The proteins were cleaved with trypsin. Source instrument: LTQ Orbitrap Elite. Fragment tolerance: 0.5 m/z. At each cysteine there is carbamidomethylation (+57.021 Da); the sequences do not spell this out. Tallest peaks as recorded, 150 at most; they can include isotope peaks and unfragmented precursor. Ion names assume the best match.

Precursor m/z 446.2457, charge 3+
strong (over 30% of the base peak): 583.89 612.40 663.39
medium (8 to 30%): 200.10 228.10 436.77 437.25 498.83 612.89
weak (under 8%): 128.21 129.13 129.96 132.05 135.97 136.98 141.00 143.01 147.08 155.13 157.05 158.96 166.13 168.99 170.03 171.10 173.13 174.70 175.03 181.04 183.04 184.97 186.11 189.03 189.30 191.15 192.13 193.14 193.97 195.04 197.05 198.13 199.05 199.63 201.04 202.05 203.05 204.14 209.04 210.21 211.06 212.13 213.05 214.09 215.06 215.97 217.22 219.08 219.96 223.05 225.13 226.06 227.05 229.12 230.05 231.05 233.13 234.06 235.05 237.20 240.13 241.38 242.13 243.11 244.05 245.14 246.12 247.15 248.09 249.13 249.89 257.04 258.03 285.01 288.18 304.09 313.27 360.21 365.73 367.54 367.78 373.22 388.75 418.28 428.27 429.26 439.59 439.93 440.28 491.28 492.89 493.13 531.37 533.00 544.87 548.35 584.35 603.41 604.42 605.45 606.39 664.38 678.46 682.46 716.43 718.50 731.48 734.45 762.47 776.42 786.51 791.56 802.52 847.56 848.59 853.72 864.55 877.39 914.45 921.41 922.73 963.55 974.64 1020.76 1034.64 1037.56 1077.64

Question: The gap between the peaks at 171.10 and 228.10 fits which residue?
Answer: Gap 57.00: glycine (G), residue mass 57.02.

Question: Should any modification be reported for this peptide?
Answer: No, none.

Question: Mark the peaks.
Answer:
| m/z | ion |
|---|---|
| 802.52 | y8 |
| 498.83 | y10^2+ |
| 583.89 | y12^2+ |
| 612.40 | y13^2+ |
| 171.10 | b2 |
| 228.10 | b3 |
| 606.39 | b7 |
| 603.41 | y13-H2O^2+ |
| 200.10 | a3 |
| 440.28 | prec-H2O^3+ |

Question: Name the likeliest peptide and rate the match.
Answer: LGGIGHAEGEIVGK [0.99]

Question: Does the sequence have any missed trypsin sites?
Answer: Zero missed sites.

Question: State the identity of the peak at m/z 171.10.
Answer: The ion at m/z 171.10 is b2, corresponding to the first 2 residues (LG), charge 1+.